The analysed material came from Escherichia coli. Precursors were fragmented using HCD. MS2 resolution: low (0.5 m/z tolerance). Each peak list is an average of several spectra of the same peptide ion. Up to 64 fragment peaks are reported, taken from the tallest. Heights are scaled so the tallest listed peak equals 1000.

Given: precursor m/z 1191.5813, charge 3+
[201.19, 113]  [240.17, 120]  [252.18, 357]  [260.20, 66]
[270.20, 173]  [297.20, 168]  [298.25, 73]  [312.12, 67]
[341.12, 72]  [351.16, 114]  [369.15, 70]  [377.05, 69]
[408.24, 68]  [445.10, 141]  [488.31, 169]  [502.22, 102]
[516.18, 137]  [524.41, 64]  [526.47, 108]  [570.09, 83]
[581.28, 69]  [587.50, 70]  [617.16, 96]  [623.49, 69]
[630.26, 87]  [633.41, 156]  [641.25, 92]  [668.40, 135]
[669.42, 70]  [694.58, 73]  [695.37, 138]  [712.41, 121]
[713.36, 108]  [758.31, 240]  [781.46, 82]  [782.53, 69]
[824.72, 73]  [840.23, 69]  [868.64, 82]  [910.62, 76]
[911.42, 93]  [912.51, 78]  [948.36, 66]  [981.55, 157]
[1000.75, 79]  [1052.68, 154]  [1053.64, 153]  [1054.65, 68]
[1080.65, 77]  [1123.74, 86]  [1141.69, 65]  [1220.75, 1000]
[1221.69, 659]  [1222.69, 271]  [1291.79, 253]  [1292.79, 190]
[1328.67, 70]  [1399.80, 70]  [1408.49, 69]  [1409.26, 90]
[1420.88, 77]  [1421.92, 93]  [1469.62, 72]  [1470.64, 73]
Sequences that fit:
- AAPMMQQPAQSN[Deamidated]AAAPATVPSMEAPAAAEISGHIVR, near certain, 99%
PTMs: deamidation on N12
Matched intensity: 46%
Bond coverage: 14 of 35
Protein match: Biotin carboxyl carrier protein of acetyl-CoA carboxylase (accB, P0ABD8)
Residues: 49-84
Order not shown by the fragments: A1-P3, P8-A15, P16-V19, P20-M22, P25-A27, A28-E29, H33-R36
Ions assigned: {"y4": 524.41, "y5": 581.28, "y6": 668.40, "y7": 781.46, "y9": 981.55, "y12": 1220.75, "y13": 1291.79, "y14": 1420.88, "y17^2": 868.64, "y29^2": 1408.49, "b3": 240.17, "b5": 502.22, "b6": 630.26, "b7": 758.31, "b15": 1469.62, "y10 or y21^2": 1052.68, "y11 or y23^2": 1123.74, "y6 isotope": 669.42, "y12 isotope": 1221.69, "y13 isotope": 1292.79, "b15 isotope": 1470.64}